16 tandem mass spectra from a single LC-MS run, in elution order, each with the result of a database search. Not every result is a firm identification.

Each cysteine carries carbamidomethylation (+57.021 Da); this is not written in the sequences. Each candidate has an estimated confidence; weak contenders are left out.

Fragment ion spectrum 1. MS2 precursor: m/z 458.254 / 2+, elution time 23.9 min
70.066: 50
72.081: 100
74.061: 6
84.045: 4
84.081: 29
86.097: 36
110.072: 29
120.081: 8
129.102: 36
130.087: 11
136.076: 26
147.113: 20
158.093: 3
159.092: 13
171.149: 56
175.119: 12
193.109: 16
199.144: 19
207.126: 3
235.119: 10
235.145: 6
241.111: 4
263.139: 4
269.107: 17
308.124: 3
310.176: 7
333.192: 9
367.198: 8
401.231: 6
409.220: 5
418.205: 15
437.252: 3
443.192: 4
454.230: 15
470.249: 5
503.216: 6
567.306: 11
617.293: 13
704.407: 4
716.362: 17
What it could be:
1) VVVYSGYK as its M+1 isotope	near certain
Chemical formula: C44H67N9O12; Species: Trichuris suis
Fragment assignments: 72.081 Imm-V, 84.081 Imm-K-NH3, 129.102 y_1-H2O, 130.087 y_1-NH3, 136.076 Imm-Y, 147.113 y_1, 171.149 a_2, 199.144 b_2, 235.145 internal-VY-CO, 263.139 internal-VY, 308.124 internal-YSG, 310.176 y_2, 367.198 y_3, 454.230 y_4, 617.293 y_5, 716.362 y_6

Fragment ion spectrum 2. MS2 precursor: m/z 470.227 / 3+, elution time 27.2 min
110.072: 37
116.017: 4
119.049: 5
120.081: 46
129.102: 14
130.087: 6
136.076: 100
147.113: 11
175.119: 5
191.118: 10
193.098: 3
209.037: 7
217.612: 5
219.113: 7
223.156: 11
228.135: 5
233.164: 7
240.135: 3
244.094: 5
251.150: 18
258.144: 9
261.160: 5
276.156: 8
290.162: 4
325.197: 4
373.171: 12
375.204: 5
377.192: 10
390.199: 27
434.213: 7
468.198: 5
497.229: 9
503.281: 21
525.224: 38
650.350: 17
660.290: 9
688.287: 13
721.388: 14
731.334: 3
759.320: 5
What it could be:
1) HLGCGYAFINEK	near certain
Chemical formula: C63H93N17O18S
Fragment assignments: 110.072 Imm-H, 120.081 Imm-F, 129.102 y_1-H2O, 130.087 y_1-NH3, 136.076 Imm-Y, 147.113 y_1, 191.118 internal-AF-CO, 219.113 internal-AF, 223.156 a_2, 228.135 internal-IN, 233.164 internal-FI-CO, 244.094 internal-NE, 251.150 b_2, 258.144 y_2-H2O, 261.160 internal-FI, 276.156 y_2, 290.162 b_3-H2O, 373.171 y_3-NH3, 375.204 internal-FIN, 390.199 y_3, 434.213 y_7-NH3^2, 468.198 b_4, 497.229 a_5, 503.281 y_4, 525.224 b_5, 650.350 y_5, 660.290 a_6, 688.287 b_6, 721.388 y_6, 731.334 a_7, 759.320 b_7

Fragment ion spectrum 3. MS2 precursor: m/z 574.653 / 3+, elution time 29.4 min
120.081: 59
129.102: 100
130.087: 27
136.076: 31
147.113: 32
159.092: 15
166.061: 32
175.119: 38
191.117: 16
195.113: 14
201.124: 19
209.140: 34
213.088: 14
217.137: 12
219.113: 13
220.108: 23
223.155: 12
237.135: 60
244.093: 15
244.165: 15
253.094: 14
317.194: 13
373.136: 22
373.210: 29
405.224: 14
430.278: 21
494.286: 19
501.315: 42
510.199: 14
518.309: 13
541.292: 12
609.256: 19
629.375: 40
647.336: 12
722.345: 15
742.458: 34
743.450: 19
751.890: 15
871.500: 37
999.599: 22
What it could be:
1) VHDQEIKELQALAAR as its M+1 isotope	near certain
Chemical formula: C74H125N23O24; Species: Trichuris suis
Fragment assignments: 175.119 y_1, 209.140 a_2, 237.135 b_2, 317.194 y_3, 373.136 internal-DQE, 430.278 y_4, 501.315 y_5, 510.199 internal-HDQE, 541.292 y_14^3, 629.375 y_6, 722.345 b_6, 742.458 y_7, 871.500 y_8, 999.599 y_9

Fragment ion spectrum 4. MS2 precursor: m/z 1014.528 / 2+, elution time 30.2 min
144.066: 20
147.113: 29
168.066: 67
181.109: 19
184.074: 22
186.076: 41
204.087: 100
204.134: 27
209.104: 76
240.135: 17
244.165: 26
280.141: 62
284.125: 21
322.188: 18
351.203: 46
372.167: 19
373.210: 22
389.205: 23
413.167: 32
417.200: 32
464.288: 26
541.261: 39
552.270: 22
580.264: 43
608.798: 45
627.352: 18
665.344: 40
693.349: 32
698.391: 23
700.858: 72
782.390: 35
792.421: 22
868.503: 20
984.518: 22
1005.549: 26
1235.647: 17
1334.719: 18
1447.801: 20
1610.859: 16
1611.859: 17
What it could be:
1) AHAHYIVTEHGIAYLFGK as its M+1 isotope	near certain
Chemical formula: C96H139N25O24; Species: Trichuris suis
Fragment assignments: 147.113 y_1, 181.109 a_2, 204.134 y_2, 209.104 b_2, 280.141 b_3, 351.203 y_3, 372.167 internal-AHY, 389.205 a_4, 417.200 b_4, 464.288 y_4, 552.270 a_5, 580.264 b_5, 608.798 b_11^2, 627.352 y_5, 665.344 b_12^2, 693.349 b_6, 698.391 y_6, 700.858 b_13^2, 782.390 b_14^2, 792.421 b_7, 868.503 y_8, 1005.549 y_9, 1235.647 y_11, 1334.719 y_12, 1447.801 y_13, 1610.859 y_14, 1611.859 y_14 13C

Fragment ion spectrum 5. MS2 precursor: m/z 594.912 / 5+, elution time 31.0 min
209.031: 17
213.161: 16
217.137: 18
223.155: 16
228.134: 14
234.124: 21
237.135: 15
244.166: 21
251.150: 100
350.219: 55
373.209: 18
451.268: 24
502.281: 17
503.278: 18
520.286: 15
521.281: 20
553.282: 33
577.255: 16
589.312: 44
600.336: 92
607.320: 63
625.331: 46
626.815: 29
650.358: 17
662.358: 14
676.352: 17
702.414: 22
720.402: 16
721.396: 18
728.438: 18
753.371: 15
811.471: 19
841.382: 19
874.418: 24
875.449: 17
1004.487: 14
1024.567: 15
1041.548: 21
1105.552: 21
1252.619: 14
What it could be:
1) LHVTSSLNNTTHAIQVFTEM[Oxidation]KPENIK as its M+2 isotope	likely
Fragment assignments: 223.155 a_2, 228.134 internal-LN, 237.135 internal-HV, 251.150 b_2, 350.219 b_3, 451.268 b_4, 503.278 y_4, 520.286 b_5-H2O, 521.281 y_9-CH4SO^2, 553.282 y_9^2, 600.336 y_5, 607.320 b_6-H2O, 625.331 b_6, 626.815 y_10^2, 676.352 y_11^2, 720.402 b_7-H2O, 728.438 y_6, 811.471 y_7-CH4SO, 1105.552 y_9, 1252.619 y_10

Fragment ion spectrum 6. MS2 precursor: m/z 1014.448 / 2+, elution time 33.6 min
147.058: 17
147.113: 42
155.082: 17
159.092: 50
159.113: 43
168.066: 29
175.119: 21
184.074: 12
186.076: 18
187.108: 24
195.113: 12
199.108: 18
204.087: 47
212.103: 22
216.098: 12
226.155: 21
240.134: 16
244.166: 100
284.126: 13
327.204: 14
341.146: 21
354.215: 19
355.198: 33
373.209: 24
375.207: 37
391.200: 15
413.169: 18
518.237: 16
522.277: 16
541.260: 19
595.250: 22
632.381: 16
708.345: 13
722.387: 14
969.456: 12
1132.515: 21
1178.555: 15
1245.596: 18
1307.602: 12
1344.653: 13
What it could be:
1) SVQSGNM[Oxidation]EDDWEFLQPK as its M+2 isotope	toss-up
Fragment assignments: 147.113 y_1, 159.092 Imm-W, 159.113 a_2, 187.108 b_2, 226.155 y_2-H2O, 244.166 y_2, 354.215 y_3-H2O, 355.198 y_3-NH3, 632.381 y_5

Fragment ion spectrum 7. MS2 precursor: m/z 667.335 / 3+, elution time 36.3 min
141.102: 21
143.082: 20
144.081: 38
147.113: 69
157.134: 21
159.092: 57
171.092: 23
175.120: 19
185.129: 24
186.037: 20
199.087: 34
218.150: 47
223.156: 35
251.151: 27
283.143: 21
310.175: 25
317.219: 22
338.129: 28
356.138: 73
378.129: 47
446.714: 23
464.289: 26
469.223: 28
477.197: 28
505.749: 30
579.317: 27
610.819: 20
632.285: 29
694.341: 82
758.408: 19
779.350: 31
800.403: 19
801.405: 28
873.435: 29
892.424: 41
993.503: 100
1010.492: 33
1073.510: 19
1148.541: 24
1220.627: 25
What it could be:
1) SMHIYFPIHDLTSFYK as its M+1 isotope	near certain
Chemical formula: C96H135N21O24S
Fragment assignments: 147.113 y_1, 310.175 y_2, 338.129 b_3-H2O, 356.138 b_3, 469.223 b_4, 505.749 y_8^2, 610.819 y_10^2, 632.285 b_5, 758.408 y_6, 779.350 b_6, 873.435 y_7, 1010.492 y_8, 1220.627 y_10

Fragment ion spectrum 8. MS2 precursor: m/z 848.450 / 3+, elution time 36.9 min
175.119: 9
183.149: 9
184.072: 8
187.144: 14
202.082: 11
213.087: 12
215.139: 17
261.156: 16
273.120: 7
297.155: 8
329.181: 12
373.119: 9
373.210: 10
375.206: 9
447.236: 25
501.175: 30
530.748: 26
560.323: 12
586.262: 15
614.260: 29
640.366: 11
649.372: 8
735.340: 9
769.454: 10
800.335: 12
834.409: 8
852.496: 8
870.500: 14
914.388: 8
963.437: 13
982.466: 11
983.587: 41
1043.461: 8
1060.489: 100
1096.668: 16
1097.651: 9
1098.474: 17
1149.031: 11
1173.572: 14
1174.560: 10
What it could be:
1) LTTDKPLTLINSALPDCQIWNK as its M+2 isotope	very likely
2) LTTDKPLTLIN[Deamidated]SALPDCQIWNK as its M+1 isotope	long shot
The 1 Da shift has two readings: isotope or deamidation.
Chemical formula: C113H185N29O35S
Fragment assignments for the first candidate: 184.072 internal-NS-H2O, 187.144 a_2, 202.082 internal-NS, 213.087 internal-PD, 215.139 b_2, 261.156 y_2, 273.120 internal-NSA, 373.119 internal-PDC, 447.236 y_3, 501.175 internal-PDCQ, 530.748 y_8^2, 560.323 y_4, 614.260 internal-PDCQI, 640.366 b_12-H2O^2, 649.372 b_12^2, 769.454 b_7, 852.496 b_8-H2O, 870.500 b_8, 963.437 y_7, 983.587 b_9, 1043.461 y_8-NH3, 1060.489 y_8, 1096.668 b_10, 1173.572 y_9

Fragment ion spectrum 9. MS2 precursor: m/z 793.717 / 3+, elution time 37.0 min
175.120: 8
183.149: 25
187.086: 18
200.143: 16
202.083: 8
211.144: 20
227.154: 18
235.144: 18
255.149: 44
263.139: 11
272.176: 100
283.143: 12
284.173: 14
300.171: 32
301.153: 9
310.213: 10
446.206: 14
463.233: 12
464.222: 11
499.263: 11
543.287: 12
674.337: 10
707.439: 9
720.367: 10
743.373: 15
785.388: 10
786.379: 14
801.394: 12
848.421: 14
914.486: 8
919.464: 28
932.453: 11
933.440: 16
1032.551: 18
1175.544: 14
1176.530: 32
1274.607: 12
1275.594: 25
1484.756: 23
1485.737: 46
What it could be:
1) WIYVNSMPIVNEFNQ[Deamidated]STAHK	toss-up
2) WIYVNSMPIVNEFN[Deamidated]QSTAHK	long shot
3) WIYVNSMPIVN[Deamidated]EFNQSTAHK	long shot
The fragments leave the site open.
Species: Trichuris suis
Fragment assignments for the first candidate: 183.149 internal-PI-CO, 202.083 internal-NS, 211.144 internal-PI, 263.139 y_5-H2O^2, 272.176 a_2, 283.143 internal-VNS-H2O, 284.173 y_2, 300.171 b_2, 301.153 internal-VNS, 310.213 internal-PIV, 463.233 b_3, 543.287 y_5, 743.373 y_13^2, 786.379 y_7, 933.440 y_8, 1176.530 y_10, 1275.594 y_11, 1485.737 y_13

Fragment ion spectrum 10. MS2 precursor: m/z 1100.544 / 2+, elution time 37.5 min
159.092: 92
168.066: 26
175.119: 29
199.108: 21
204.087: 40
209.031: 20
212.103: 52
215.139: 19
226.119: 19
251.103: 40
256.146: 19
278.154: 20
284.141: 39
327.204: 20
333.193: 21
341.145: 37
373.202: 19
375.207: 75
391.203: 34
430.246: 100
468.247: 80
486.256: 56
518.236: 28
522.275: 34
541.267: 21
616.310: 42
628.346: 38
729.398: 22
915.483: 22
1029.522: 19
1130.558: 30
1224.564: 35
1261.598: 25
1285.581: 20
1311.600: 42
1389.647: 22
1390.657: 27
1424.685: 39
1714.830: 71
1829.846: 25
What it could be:
1) ELKDPNIQ[Deamidated]MTNWLGEPWK	likely
2) ELKDPN[Deamidated]IQMTNWLGEPWK	long shot
The fragments leave the site open.
Species: Trichuris suis
Fragment assignments for the first candidate: 159.092 Imm-W, 212.103 internal-PN, 215.139 a_2, 256.146 internal-PW-CO, 284.141 internal-PW, 333.193 y_2, 430.246 y_3, 468.247 b_4-H2O, 486.256 b_4, 541.267 y_4-H2O, 616.310 y_5, 729.398 y_6, 915.483 y_7, 1029.522 y_8, 1130.558 y_9, 1261.598 y_10, 1390.657 y_11, 1714.830 y_14, 1829.846 y_15

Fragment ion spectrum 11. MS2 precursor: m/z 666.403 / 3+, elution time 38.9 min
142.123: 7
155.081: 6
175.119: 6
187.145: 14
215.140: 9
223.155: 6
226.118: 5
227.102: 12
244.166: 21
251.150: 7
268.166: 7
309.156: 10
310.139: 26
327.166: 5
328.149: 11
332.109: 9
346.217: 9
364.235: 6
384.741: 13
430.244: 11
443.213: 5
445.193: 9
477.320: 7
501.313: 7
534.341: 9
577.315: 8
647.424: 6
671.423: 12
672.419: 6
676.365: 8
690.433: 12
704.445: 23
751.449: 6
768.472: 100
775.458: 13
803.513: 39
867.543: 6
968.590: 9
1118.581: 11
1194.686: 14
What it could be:
1) HILLGIGVPQ[Deamidated]TVPGLIVNR	very likely
Chemical formula: C92H157N25O24; Species: Trichuris suis
Fragment assignments: 155.081 internal-PG, 175.119 y_1, 223.155 a_2, 227.102 internal-PQ[Deamidated], 251.150 b_2, 268.166 internal-PGL, 310.139 internal-PQ[Deamidated]T-H2O, 328.149 internal-PQ[Deamidated]T, 364.235 b_3, 384.741 y_7^2, 477.320 b_4, 501.313 y_4, 534.341 b_5, 647.424 b_6, 671.423 y_6, 704.445 b_7, 751.449 y_7-NH3, 768.472 y_7, 803.513 b_8, 867.543 y_8, 968.590 y_9, 1194.686 y_11

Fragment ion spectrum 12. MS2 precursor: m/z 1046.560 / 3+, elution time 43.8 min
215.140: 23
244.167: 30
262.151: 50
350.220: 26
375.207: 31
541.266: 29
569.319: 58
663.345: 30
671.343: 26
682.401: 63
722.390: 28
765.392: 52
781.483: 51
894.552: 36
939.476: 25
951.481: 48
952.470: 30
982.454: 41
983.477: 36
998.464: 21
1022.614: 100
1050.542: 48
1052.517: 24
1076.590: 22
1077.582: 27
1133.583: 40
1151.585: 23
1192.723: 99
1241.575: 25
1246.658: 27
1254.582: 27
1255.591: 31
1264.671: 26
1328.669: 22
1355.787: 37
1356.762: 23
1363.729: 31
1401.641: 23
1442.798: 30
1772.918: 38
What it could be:
1) VIHTDQAWVTLVTNDSYGLGALVLGHSLR as its M+2 isotope	near certain
Chemical formula: C141H223N39O42; Species: Trichuris suis
Fragment assignments: 215.140 internal-TL, 350.220 b_3, 569.319 y_5, 682.401 y_6, 765.392 b_7, 781.483 y_7, 894.552 y_8, 951.481 b_8, 1022.614 y_10, 1050.542 b_9, 1133.583 b_10-H2O, 1151.585 b_10, 1192.723 y_12, 1246.658 b_11-H2O, 1264.671 b_11, 1355.787 y_13, 1363.729 b_12, 1442.798 y_14, 1772.918 y_17

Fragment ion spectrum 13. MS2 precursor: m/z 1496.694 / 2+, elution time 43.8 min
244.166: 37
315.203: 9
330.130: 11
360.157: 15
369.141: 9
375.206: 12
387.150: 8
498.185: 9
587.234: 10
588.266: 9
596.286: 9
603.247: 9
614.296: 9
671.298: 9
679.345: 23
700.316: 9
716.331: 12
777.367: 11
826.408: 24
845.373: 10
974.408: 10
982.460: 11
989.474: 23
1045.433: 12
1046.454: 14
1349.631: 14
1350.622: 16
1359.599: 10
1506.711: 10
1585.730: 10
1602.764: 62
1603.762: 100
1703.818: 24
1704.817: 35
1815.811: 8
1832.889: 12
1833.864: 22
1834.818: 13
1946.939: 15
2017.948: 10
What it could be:
1) LDMVEGAEEALETPGVCSIYFSNYAPK as its M+2 isotope	near certain
Chemical formula: C132H200N30O45S2
Fragment assignments: 244.166 y_2, 315.203 y_3, 330.130 internal-AEE, 360.157 b_3, 387.150 internal-EGAE, 588.266 b_5, 614.296 internal-PGVCSI, 679.345 y_6, 716.331 b_7, 826.408 y_7, 845.373 b_8, 974.408 b_9, 989.474 y_8, 1045.433 b_10, 1349.631 y_11, 1585.730 y_14-NH3, 1602.764 y_14, 1603.762 y_14 13C, 1703.818 y_15, 1704.817 y_15 13C, 1815.811 y_16-NH3, 1832.889 y_16

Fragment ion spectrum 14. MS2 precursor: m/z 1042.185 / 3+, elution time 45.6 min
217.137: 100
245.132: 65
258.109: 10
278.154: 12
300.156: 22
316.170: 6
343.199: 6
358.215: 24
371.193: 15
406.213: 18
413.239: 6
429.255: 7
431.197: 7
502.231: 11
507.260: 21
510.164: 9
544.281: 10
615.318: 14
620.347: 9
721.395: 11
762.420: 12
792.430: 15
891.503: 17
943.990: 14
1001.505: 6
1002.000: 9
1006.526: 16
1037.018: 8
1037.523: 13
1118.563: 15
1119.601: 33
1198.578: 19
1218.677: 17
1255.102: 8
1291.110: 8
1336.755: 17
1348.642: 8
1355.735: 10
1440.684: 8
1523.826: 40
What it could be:
1) MILADALCYADSFEPAHVIDVATLTGAMK as its M+1 isotope	near certain
Chemical formula: C138H219N33O43S3
Fragment assignments: 217.137 a_2, 245.132 b_2, 258.109 internal-ADA, 278.154 y_2, 300.156 internal-LAD, 343.199 internal-LTGA, 358.215 b_3, 371.193 internal-LADA, 406.213 y_4, 413.239 internal-ILAD, 429.255 b_4, 507.260 y_5, 510.164 internal-CYAD, 544.281 b_5, 615.318 b_6, 620.347 y_6, 721.395 y_7, 762.420 y_15^2, 792.430 y_8, 891.503 y_9, 943.990 y_18^2, 1001.505 y_19^2, 1002.000 y_19^2 13C, 1006.526 y_10, 1037.018 y_20^2, 1037.523 y_20^2 13C, 1118.563 y_21^2, 1119.601 y_11, 1198.578 y_22^2, 1218.677 y_12, 1255.102 y_23^2, 1355.735 y_13, 1523.826 y_15

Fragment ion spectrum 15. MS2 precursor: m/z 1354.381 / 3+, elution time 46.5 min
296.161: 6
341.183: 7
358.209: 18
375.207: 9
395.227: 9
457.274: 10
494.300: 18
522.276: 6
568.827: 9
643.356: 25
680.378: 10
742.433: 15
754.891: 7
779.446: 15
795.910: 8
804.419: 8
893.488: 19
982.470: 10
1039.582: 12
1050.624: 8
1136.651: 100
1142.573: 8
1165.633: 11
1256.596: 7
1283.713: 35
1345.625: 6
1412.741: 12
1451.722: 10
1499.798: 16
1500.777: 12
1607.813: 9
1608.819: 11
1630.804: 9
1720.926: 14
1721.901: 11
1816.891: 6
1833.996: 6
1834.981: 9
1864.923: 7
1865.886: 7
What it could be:
1) KPQILQQTLDNGDGVIIFDVSFMSEFPPTVVWVNPK as its M+2 isotope	very likely
Chemical formula: C188H288N44O54S; Species: Trichuris suis
Fragment assignments: 296.161 internal-PPT, 341.183 y_3-NH3, 358.209 y_3, 395.227 internal-PPTV, 457.274 y_4, 568.827 y_10^2, 643.356 y_5, 680.378 internal-PPTVVW, 742.433 y_6, 754.891 b_14^2, 795.910 b_15-NH3^2, 804.419 b_15^2, 1039.582 y_9, 1050.624 b_9, 1136.651 y_10, 1283.713 y_11, 1412.741 y_12, 1451.722 b_13, 1499.798 y_13, 1607.813 b_15, 1608.819 b_15 13C, 1630.804 y_14, 1720.926 b_16, 1833.996 b_17, 1864.923 y_16

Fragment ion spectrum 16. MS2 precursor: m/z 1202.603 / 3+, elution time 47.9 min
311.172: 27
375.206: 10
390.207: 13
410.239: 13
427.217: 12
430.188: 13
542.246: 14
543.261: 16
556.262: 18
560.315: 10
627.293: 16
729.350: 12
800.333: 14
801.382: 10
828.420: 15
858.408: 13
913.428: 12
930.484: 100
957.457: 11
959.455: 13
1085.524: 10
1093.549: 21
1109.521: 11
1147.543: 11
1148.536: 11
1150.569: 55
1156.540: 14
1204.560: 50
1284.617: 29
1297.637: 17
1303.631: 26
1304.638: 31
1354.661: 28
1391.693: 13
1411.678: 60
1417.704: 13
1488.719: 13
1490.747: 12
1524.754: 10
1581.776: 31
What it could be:
1) WGWLWVEGAAQPSLEEALGLGGFGYPAMAAVNTR as its M+1 isotope	near certain
Chemical formula: C167H242N42O46S; Species: Trichuris suis
Fragment assignments: 390.207 y_3, 427.217 internal-PSLE, 430.188 b_3, 556.262 internal-PSLEE, 560.315 y_5, 729.350 b_5, 828.420 b_6, 930.484 y_9, 957.457 b_7, 1085.524 b_9, 1093.549 y_10, 1150.569 y_11, 1284.617 b_11, 1297.637 y_12, 1354.661 y_13, 1411.678 y_14, 1524.754 y_15, 1581.776 b_14

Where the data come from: The sample originates from Trichuris suis. SDS-PAGE band excised, reduced, alkylated, in-gel trypsin digestion; nano-LC on Acclaim PepMap C18 (25 cm) with acetonitrile/formic acid gradient; Q Exactive HF Orbitrap, positive mode, top-10 HCD data-dependent acquisition. The sample was digested using trypsin.